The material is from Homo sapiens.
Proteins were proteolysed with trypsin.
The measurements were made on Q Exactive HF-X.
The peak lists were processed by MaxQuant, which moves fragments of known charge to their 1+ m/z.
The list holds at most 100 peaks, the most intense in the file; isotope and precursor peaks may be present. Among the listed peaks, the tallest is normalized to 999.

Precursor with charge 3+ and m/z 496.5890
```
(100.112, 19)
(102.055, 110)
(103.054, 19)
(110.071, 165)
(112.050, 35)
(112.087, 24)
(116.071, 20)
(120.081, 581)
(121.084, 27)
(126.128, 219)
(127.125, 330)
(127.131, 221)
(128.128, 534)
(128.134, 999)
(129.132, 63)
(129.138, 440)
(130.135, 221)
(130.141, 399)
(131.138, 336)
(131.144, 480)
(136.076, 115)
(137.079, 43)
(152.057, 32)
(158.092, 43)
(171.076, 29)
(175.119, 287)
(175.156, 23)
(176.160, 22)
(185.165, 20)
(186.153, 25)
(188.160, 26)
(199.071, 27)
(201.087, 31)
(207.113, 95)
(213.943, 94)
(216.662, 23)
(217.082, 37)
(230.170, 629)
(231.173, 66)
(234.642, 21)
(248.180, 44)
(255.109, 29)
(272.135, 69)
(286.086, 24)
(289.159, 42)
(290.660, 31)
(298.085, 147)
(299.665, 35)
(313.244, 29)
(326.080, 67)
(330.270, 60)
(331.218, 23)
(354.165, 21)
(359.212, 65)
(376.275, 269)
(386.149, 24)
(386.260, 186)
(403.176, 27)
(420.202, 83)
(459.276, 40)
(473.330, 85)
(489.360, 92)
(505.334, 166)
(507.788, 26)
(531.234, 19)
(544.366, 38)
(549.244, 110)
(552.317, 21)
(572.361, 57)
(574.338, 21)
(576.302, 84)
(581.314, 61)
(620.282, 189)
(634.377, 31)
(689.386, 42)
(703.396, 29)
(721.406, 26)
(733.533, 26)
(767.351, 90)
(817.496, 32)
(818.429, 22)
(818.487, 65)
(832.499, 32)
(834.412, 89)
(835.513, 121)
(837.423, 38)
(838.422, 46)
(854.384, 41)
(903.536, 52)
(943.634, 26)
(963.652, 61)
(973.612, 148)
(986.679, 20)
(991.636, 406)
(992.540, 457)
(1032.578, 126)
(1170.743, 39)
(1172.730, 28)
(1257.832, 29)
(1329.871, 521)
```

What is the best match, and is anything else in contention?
{"FK[+229.1629]ESFAEMNR": "near certain"}

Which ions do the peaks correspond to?
175.119	y1
289.159	y2
420.202	y3
549.244	y4
620.282	y5
767.351	y6
854.384	y7
505.334	b2
634.377	b3
721.406	b4
158.092	y1-NH3
272.135	y2-NH3
403.176	y3-NH3
531.234	y4-H2O
703.396	b4-H2O
574.338	K[+229.1629]ES internal
102.055	imm E
112.087	imm R-NH3
120.081	imm F
230.170	tag ion
126.128	tag reporter
127.125	tag reporter
127.131	tag reporter
128.128	tag reporter
128.134	tag reporter
129.132	tag reporter
129.138	tag reporter
130.135	tag reporter
130.141	tag reporter
131.138	tag reporter
131.144	tag reporter
121.084	imm F 13C
231.173	tag ion 13C

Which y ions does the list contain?
y1, y2, y3, y4, y5, y6 and y7.

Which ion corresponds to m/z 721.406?
The ion b4 gives the peak at m/z 721.406; it corresponds to the first 4 residues (FKES), charge 1+.

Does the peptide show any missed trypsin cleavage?
1; cleavage was missed after K2.